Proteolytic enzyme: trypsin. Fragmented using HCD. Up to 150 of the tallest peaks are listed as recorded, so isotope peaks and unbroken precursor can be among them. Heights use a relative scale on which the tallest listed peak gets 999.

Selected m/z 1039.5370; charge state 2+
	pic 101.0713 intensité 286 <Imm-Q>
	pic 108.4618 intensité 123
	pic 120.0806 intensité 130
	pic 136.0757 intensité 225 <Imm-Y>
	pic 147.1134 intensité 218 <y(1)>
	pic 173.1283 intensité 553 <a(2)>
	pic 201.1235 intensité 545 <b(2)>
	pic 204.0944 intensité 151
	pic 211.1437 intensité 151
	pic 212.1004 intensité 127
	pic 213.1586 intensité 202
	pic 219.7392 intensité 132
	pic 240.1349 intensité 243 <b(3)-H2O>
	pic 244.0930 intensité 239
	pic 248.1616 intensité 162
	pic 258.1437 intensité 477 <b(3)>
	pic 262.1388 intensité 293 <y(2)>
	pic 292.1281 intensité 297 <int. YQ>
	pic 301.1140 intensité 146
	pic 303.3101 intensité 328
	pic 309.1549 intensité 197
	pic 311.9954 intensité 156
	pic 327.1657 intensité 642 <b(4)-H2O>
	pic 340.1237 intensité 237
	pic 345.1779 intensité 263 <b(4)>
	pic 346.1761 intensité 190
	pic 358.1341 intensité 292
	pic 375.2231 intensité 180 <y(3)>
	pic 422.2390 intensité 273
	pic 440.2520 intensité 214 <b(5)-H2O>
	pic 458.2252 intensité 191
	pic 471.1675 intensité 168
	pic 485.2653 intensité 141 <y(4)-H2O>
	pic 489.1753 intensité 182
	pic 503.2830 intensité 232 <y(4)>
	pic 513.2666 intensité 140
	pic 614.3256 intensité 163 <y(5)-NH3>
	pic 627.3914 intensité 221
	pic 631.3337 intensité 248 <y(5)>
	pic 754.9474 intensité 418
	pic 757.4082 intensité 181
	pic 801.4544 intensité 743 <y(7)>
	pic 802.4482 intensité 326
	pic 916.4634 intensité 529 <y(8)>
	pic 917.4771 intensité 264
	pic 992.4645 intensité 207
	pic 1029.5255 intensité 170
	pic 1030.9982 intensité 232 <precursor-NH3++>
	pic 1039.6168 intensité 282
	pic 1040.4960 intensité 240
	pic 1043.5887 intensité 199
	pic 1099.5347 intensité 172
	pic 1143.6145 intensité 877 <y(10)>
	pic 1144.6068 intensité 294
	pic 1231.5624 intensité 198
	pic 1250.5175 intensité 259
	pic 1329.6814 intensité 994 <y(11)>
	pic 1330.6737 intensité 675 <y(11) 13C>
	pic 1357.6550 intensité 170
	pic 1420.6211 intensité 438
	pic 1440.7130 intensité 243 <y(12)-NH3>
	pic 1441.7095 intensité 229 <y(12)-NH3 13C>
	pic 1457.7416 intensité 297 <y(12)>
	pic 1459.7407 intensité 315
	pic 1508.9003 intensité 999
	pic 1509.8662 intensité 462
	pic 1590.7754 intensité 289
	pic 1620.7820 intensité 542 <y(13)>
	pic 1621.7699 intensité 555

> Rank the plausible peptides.
SIGSIYQWNLDGLQQLDK
ID confidence: very strong, 99%

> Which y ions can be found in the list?
y1, y2, y3, y4, y5, y7, y8, y10, y11, y12 and y13.

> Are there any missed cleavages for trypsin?
Missed sites: 0.